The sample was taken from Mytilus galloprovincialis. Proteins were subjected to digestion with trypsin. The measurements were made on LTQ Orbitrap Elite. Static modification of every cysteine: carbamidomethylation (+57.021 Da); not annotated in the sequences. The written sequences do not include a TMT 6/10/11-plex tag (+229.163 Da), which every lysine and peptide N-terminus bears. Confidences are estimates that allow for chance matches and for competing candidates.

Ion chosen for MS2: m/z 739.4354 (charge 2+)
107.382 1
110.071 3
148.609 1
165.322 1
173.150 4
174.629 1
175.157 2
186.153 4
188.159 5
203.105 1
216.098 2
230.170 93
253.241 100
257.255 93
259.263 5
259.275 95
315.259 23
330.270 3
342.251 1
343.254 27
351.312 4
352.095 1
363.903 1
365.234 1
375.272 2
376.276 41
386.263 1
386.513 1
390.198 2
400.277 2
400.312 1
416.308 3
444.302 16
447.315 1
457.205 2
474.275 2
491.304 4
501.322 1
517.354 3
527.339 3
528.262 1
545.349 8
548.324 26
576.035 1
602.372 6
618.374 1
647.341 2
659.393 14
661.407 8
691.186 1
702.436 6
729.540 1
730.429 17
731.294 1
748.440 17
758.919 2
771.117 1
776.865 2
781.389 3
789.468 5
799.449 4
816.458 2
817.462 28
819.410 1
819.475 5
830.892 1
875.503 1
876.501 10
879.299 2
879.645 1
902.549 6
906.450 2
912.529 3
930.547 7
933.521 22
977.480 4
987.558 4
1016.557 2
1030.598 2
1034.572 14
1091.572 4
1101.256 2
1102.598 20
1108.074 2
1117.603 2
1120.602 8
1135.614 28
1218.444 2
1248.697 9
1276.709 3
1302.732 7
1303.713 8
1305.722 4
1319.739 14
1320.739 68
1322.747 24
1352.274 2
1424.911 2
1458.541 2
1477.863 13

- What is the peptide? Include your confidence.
  LTTGGASIGDK
Posterior probability: 0.99
Alternatives: none

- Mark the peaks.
  376.276: y1
491.304: y2
548.324: y3
661.407: y4
748.440: y5
819.475: y6
876.501: y7
933.521: y8
1034.572: y9
1135.614: y10
343.254: b1
444.302: b2
545.349: b3
602.372: b4
659.393: b5
730.429: b6
817.462: b7
930.547: b8
1102.598: b10
474.275: y2-NH3
1016.557: y9-H2O
1117.603: y10-H2O
527.339: b3-H2O
799.449: b7-H2O
912.529: b8-H2O
315.259: a1
416.308: a2
517.354: a3
702.436: a6
789.468: a7
902.549: a8
1477.863: parent
216.098: internal TGG
230.170: cleaved tag